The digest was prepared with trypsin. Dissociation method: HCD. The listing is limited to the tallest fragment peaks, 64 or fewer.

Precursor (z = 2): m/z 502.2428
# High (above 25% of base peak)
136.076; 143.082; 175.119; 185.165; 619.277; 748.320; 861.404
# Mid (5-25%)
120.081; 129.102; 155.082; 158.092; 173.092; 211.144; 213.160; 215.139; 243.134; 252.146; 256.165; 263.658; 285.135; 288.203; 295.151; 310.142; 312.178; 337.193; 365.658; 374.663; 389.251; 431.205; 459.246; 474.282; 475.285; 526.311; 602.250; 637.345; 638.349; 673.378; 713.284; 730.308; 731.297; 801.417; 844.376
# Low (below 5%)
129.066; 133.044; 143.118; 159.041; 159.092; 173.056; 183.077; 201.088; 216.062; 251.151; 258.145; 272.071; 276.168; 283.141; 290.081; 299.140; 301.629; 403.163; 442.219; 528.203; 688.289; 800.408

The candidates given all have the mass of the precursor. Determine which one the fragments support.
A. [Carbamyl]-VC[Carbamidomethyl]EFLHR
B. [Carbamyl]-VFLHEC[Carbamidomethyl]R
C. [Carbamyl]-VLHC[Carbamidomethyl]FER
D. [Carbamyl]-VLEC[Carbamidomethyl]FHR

D ([Carbamyl]-VLEC[Carbamidomethyl]FHR). Tally of matched b and y ions: 5 for A, 4 for B, 7 for C and 11 for D.

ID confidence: 0.99
Fragment ions: {"immonium F": 120.081, "immonium C(cam)": 133.044, "b1+": 143.082, "y1-NH3+": 158.092, "y1+": 175.119, "internal LE-CO": 215.139, "internal LE": 243.134, "b2+": 256.165, "internal EC[Carbamidomethyl]-H2O": 272.071, "internal FH": 285.135, "internal EC[Carbamidomethyl]": 290.081, "y2-NH3+": 295.151, "y4-NH3++": 301.629, "y4++": 310.142, "y2+": 312.178, "y5-H2O++": 365.658, "y5++": 374.663, "internal LEC[Carbamidomethyl]": 403.163, "y6++": 431.205, "y3-NH3+": 442.219, "y3+": 459.246, "y4-NH3+": 602.250, "y4+": 619.277, "y5-H2O+": 730.308, "y5-NH3+": 731.297, "y5+": 748.320, "y6-NH3+": 844.376, "y6+": 861.404}